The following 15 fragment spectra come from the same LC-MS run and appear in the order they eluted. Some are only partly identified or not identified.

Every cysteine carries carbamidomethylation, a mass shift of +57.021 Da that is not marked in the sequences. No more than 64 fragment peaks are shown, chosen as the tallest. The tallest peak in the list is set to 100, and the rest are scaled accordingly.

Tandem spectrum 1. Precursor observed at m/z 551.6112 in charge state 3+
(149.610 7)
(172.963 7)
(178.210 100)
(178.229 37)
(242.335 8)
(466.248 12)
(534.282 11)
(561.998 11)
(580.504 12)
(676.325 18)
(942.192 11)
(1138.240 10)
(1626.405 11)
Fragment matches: 676.325 = y6, 466.248 = y9^2+ +GVV
Sequence: HPNMK[+114.0429]GVVSGEVER (confidence 60%); another sequence or form (confidence 40%)
Measured neutral mass: 1651.812 Da

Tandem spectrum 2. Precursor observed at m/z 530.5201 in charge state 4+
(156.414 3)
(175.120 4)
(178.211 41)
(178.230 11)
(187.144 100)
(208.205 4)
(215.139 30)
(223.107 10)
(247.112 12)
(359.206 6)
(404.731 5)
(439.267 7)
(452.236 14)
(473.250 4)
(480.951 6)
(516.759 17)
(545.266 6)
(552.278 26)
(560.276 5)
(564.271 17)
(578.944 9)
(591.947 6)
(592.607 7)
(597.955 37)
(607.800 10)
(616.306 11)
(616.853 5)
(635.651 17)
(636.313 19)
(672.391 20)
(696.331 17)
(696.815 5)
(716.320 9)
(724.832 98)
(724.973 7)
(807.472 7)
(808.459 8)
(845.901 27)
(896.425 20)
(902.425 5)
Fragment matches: 175.120 = y1 +R, 359.206 = y6^2+, 452.236 = y8^2+ +AD, 516.759 = y9^2+ +E, 552.278 = y10^2+ +A, 616.306 = y11^2+ +Q, 696.331 = y12^2+ +C, 724.832 = y13^2+ +G, 845.901 = y14^2+ +K[+114.0429], 564.271 = y14^3+, 896.425 = y15^2+ +T, 597.955 = y15^3+, 635.651 = y16^3+ +I, 215.139 = b2 +TL, 607.800 = y11-17^2+, 716.320 = y13-17^2+, 187.144 = a2
Sequence: TLITK[+114.0429]GCQAEADRAEVSR (confidence 99%)
PTMs: a diglycine remnant of ubiquitin on K5 | Bonds covered: 11 of 17 | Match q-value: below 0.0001 | Protein: RRP12-like protein (RRP12, Q5JTH9) | Organism: Homo sapiens | Measured neutral mass: 2118.051 Da | Order taken from the database: T1-L2, A11-D12, R13-S17

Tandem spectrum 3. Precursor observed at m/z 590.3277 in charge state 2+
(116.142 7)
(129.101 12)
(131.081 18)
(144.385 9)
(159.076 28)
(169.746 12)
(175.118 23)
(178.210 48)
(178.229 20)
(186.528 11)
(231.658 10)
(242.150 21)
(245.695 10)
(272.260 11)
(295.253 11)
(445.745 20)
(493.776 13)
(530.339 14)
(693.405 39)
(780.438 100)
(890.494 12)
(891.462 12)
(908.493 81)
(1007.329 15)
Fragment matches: 175.118 = y1 +R, 530.339 = y3 +LK[+114.0429], 693.405 = y4 +Y, 780.438 = y5 +S, 908.493 = y6 +Q, 159.076 = b2 +SA, 891.462 = y6-17, 445.745 = y6-18^2+, 131.081 = a2, 242.150 = int. LQ
Sequence: SALQSYLK[+114.0429]R (confidence 99%)
PTMs: a diglycine remnant of ubiquitin on K8 | Bonds covered: 6 of 8 | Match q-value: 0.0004 | Protein: Transcription termination factor 2 (TTF2, Q9UNY4) | Organism: Homo sapiens | Measured neutral mass: 1178.641 Da | Order taken from the database: S1-A2, L7-K8

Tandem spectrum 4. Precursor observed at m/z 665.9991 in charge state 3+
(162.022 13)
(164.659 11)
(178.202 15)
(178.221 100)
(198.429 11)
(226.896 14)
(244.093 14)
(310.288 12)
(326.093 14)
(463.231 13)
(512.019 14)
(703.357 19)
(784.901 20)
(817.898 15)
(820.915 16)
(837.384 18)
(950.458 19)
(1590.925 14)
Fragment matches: 837.384 = y7, 950.458 = y8 +L, 703.357 = y12^2+, 784.901 = y13^2+ +Y, 244.093 = b2 +EN, 463.231 = int. YGK[+114.0429]
Sequence: ENLAYGK[+114.0429]GVLSGEECKK (confidence 90%)
PTMs: a diglycine remnant of ubiquitin on K7 | Bonds covered: 5 of 16 | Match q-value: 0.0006 | Protein: Fanconi anemia group I protein (FANCI, Q9NVI1) | Organism: Homo sapiens | Measured neutral mass: 1994.975 Da | Order taken from the database: E1-N2, L3-A4, G6-V9, S11-K17

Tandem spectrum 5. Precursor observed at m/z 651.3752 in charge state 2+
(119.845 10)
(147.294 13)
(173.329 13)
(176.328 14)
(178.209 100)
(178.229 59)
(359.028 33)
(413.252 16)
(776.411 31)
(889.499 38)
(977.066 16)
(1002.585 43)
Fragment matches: 776.411 = y7, 889.499 = y8 +I, 1002.585 = y9 +L, 413.252 = b3 +GK[+114.0429]L
Sequence: GK[+114.0429]LIDIVSSQK (confidence 90%)
PTMs: a diglycine remnant of ubiquitin on K2 | Bonds covered: 3 of 10 | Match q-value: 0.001 | Protein: Serine/threonine-protein kinase Chk1 (CHEK1, O14757) | Organism: Homo sapiens | Measured neutral mass: 1300.736 Da | Order taken from the database: G1-K2, D5-K11

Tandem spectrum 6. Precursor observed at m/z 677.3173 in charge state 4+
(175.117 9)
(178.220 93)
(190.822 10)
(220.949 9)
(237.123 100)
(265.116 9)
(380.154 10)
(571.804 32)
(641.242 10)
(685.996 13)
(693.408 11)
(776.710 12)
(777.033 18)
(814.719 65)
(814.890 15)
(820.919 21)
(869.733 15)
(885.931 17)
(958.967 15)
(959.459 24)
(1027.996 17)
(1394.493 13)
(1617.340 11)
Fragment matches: 175.117 = y1 +R, 693.408 = y5, 820.919 = y12^2+, 958.967 = y14^2+ +FE, 814.719 = y19^3+, 265.116 = b2 +TY, 237.123 = a2
Sequence: TYDATTHFETTCDDIK[+114.0429]NIYKR (confidence 65%); TYDATTHFETTCDDIKNIYK[+114.0429]R (confidence 25%)
These differ only in where the modification sits.
Protein: Rab GDP dissociation inhibitor beta (GDI2, P50395) | Organism: Homo sapiens | Measured neutral mass: 2705.240 Da

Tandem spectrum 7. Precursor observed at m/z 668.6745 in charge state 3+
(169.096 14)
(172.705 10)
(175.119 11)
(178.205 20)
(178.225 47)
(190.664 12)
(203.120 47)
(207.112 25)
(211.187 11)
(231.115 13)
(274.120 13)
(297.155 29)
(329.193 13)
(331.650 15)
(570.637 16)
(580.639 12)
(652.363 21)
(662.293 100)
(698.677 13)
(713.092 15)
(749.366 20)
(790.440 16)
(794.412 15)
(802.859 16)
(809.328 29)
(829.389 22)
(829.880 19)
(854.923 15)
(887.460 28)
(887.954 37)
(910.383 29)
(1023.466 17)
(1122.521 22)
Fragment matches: 175.119 = y1 +R, 662.293 = y5, 331.650 = y5^2+, 809.328 = y6 +M[+15.9949], 910.383 = y7 +T, 1023.466 = y8 +L, 1122.521 = y9 +V, 887.460 = y14^2+, 231.115 = b2 +VM, 274.120 = y4-18^2+, 794.412 = y12-18^2+, 203.120 = a2, 169.096 = int. PA, 297.155 = int. PAQ, 887.954 = y14^2+ 13C
Sequence: VMPAQLK[+114.0429]VLTM[+15.9949]PETCR (confidence 90%)
PTMs: a diglycine remnant of ubiquitin on K7 and oxidation on M11 | Bonds covered: 7 of 15 | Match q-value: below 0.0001 | Protein: 26S proteasome non-ATPase regulatory subunit 1 (PSMD1, Q99460) | Organism: Homo sapiens | Measured neutral mass: 2003.002 Da | Order taken from the database: V1-M2, P3-K7, P12-C15

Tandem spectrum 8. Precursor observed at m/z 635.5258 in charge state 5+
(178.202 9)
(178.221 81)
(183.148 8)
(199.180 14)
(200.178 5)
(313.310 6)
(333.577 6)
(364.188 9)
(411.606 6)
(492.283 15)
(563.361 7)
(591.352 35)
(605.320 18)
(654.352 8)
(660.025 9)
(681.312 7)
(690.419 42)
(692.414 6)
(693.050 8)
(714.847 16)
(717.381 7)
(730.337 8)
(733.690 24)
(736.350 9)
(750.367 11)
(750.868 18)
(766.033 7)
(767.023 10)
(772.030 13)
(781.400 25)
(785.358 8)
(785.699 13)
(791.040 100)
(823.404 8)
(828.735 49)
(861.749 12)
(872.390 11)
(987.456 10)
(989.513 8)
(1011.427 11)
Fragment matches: 605.320 = y4, 736.350 = y5 +M, 987.456 = y7 +HN, 714.847 = y10^2+ +AK[+114.0429]Q, 750.367 = y11^2+ +A, 733.690 = y17^3+, 772.030 = y18^3+ +D, 791.040 = y19^3+ +G, 828.735 = y20^3+ +I, 861.749 = y21^3+ +V, 492.283 = b4, 591.352 = b5 +V, 690.419 = b6 +V, 781.400 = b14^2+, 200.178 = a2, 364.188 = int. VTY, 750.868 = y11^2+ 13C
Sequence: KVTYVVIGDGRDEEIAAK[+114.0429]QHNMPFWR (confidence 90%)
PTMs: a diglycine remnant of ubiquitin on K18 | Bonds covered: 12 of 25 | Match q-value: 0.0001 | Protein: Protein phosphatase EYA3 (EYA3, Q99504) | Organism: Homo sapiens | Measured neutral mass: 3172.593 Da | Order taken from the database: K1-Y4, G10-E14, A17-Q19, H20-N21, P23-R26

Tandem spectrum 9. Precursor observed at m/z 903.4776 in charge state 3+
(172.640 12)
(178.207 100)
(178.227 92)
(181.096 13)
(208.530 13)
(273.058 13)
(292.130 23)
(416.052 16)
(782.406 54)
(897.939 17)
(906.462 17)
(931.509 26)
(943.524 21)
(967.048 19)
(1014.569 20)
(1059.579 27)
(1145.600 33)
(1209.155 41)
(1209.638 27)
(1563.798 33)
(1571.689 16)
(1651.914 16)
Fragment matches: 943.524 = y9, 1014.569 = y10 +A, 1145.600 = y11 +M, 1059.579 = y21^2+, 1209.155 = y23^2+ +GK[+114.0429], 292.130 = b2 +YQ
Sequence: YQGK[+114.0429]ADAPVALVVHMAPASVLVDSR (confidence 60%); another sequence or form (confidence 40%)
Measured neutral mass: 2707.411 Da

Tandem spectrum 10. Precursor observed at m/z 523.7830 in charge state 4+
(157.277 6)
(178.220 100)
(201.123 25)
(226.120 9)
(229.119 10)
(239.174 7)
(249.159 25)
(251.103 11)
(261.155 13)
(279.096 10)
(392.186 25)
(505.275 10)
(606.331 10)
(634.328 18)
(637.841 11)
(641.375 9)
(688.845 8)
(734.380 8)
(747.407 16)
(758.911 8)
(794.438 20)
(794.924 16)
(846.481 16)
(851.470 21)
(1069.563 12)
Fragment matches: 261.155 = y2 +NK, 634.328 = y5 +ELM, 747.407 = y6 +L, 846.481 = y7 +V, 637.841 = y11^2+, 758.911 = y12^2+ +K[+114.0429], 392.186 = b3 +LYD, 505.275 = b4 +L, 794.438 = b13^2+, 249.159 = a2
Sequence: LYDLAK[+114.0429]NADKVLELMNK (confidence 80%); LYDLAKNADK[+114.0429]VLELMNK (confidence 20%)
These differ only in where the modification sits.
Protein: Nuclear pore complex protein Nup93 (NUP93, Q8N1F7) | Organism: Homo sapiens | Measured neutral mass: 2091.103 Da

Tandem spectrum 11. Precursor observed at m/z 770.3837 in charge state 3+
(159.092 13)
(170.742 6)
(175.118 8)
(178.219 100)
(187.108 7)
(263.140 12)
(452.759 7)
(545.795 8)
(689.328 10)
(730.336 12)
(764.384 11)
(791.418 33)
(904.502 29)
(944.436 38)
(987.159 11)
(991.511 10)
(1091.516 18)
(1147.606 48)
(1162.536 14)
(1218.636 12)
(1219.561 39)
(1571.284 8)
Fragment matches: 175.118 = y1 +R, 791.418 = y5, 904.502 = y6 +L, 452.759 = y6^2+, 545.795 = y7^2+ +W, 1147.606 = y8 +G, 1218.636 = y9 +A, 730.336 = b6, 944.436 = b8 +VD, 1091.516 = b9 +F, 1162.536 = b10 +A, 1219.561 = b11 +G, 764.384 = p-18^3+, 159.092 = imm W
Sequence: RSEVEEVDFAGWLCK[+114.0429]TLR (confidence 90%)
PTMs: a diglycine remnant of ubiquitin on K15 | Bonds covered: 8 of 17 | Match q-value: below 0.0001 | Protein: Dual specificity mitogen-activated protein kinase kinase 2 (MAP2K2, P36507) | Organism: Homo sapiens | Measured neutral mass: 2308.129 Da | Order taken from the database: R1-E6, V7-D8, C14-L17

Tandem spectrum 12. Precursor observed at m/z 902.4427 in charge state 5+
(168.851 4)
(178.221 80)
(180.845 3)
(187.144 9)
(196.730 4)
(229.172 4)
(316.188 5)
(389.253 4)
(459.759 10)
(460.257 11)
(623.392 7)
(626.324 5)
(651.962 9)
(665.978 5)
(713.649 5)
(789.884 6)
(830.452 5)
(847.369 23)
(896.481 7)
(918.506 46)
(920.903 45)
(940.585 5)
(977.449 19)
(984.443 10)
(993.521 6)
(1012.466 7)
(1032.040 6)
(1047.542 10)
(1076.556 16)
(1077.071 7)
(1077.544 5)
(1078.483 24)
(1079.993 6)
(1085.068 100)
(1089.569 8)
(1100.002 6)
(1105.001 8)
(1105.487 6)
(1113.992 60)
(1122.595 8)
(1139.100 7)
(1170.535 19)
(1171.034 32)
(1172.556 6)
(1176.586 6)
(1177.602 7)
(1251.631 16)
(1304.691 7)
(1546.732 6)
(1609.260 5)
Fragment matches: 389.253 = y3 +ITR, 918.506 = y8, 459.759 = y8^2+, 1047.542 = y9 +E, 1176.586 = y10 +E, 1546.732 = y13 +NQQ, 1085.068 = y18^2+, 847.369 = b16^2+, 920.903 = b17^2+ +F, 977.449 = b18^2+ +L, 651.962 = b18^3+, 1078.483 = b20^2+ +SD, 1113.992 = b21^2+ +A, 1170.535 = b22^2+ +I, 1076.556 = y18-17^2+, 1105.001 = b21-18^2+, 1105.487 = b21-17^2+, 623.392 = int. PGLK[+114.0429]I, 460.257 = y8^2+ 13C, 1171.034 = b22^2+ 13C
Sequence: GSDPSTHQRPPSEMADFLSDAIPGLK[+114.0429]INQQEEPGFEVITR (confidence 90%)
PTMs: a diglycine remnant of ubiquitin on K26 | Bonds covered: 11 of 39 | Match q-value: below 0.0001 | Protein: TBC1 domain family member 15 (TBC1D15, Q8TC07) | Organism: Homo sapiens | Measured neutral mass: 4507.177 Da | Order taken from the database: G1-D16, S19-D20, P23-I27, N28-Q30, P33-V37, I38-R40

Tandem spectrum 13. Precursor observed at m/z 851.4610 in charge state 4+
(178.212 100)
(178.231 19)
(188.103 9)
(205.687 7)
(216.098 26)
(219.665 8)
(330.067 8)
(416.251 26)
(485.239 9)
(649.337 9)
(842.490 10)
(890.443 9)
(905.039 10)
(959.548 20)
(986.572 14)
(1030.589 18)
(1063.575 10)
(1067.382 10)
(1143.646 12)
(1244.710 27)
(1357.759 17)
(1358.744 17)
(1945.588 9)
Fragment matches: 959.548 = y8, 1030.589 = y9 +A, 1244.710 = y11 +TI, 1357.759 = y24^2+, 216.098 = b2 +NT, 485.239 = b5-18, 188.103 = a2
Sequence: NTSTVVSPSLLEKDPAFQMITIAK[+114.0429]ETGLGLK (confidence 60%); another sequence or form (confidence 40%)
Measured neutral mass: 3401.815 Da

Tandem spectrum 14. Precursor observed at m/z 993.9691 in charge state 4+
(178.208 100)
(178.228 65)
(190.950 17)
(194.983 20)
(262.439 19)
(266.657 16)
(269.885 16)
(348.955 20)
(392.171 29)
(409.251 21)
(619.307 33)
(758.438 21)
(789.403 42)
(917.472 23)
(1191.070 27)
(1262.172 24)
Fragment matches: 392.171 = y3 +GCR, 619.307 = y5 +NL, 789.403 = y7 +GL, 917.472 = y8 +Q, 1191.070 = b20^2+
Sequence: [+42.0106]-MEATLEQHLEDTMK[+114.0429]NPSIVGVLCTDSQGLNLGCR (confidence 60%); another sequence or form (confidence 40%)
Measured neutral mass: 3971.847 Da

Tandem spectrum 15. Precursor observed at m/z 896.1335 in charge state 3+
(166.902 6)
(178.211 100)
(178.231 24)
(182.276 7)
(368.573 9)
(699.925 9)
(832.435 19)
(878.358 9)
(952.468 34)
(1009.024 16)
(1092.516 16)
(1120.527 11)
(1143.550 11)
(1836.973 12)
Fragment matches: 878.358 = y7, 1120.527 = y8 +K[+114.0429], 952.468 = y15^2+, 1009.024 = y16^2+ +I
Sequence: ITLNDLIPAFQNLLK[+114.0429]DCEAEVR (confidence 60%); another sequence or form (confidence 40%)
Measured neutral mass: 2685.379 Da

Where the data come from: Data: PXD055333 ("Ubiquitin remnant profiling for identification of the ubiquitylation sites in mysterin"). Species: Homo sapiens. Peptides were generated by digestion with trypsin. Data were collected with HCD fragmentation on Orbitrap Fusion Lumos.